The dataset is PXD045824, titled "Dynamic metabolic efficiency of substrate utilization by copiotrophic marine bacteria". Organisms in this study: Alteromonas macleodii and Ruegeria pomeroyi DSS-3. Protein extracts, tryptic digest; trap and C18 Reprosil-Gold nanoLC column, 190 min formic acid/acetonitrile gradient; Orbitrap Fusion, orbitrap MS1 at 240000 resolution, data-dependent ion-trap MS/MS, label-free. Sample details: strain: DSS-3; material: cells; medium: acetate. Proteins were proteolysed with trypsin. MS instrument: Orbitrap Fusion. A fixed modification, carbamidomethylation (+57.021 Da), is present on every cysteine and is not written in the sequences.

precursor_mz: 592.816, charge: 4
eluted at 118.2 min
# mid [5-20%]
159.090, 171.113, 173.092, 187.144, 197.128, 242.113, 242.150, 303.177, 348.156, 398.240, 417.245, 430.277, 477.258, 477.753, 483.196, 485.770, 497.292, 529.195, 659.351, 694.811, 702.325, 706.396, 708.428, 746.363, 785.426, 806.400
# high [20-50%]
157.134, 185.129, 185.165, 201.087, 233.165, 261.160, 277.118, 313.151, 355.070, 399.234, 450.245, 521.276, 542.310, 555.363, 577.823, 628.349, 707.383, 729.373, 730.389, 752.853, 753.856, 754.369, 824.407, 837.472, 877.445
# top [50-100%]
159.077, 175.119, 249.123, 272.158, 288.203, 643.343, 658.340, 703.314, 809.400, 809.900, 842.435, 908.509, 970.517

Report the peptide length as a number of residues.
A total of 24 residues.

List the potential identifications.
{"FLVHGGSSGIGTTAIQLAHAFGAR": "99%"}

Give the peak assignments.
175.119 y(1)
233.165 a(2)
261.160 b(2)
272.158 internal IGT
303.177 y(3)
450.245 y(4)
477.258 y(9)-NH3++
485.770 y(9)++
497.292 b(4)
521.276 y(5)
542.310 y(10)++
577.823 y(11)++
628.349 y(12)++
658.340 y(6)
707.383 y(14)++
729.373 y(7)
824.407 b(9)-H2O
970.517 y(9)

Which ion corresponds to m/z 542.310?
m/z 542.310 is identified as y(10)++, representing the last 10 residues (IQLAHAFGAR), charge 2+.

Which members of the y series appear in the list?
y1, y3, y4, y5, y6, y7, y9, y10, y11, y12 and y14.

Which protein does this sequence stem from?
Alcohol dehydrogenase, zinc-containing (SPO0231, Q5LX27, Ruegeria pomeroyi), residues 147 to 170.

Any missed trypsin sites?
None present.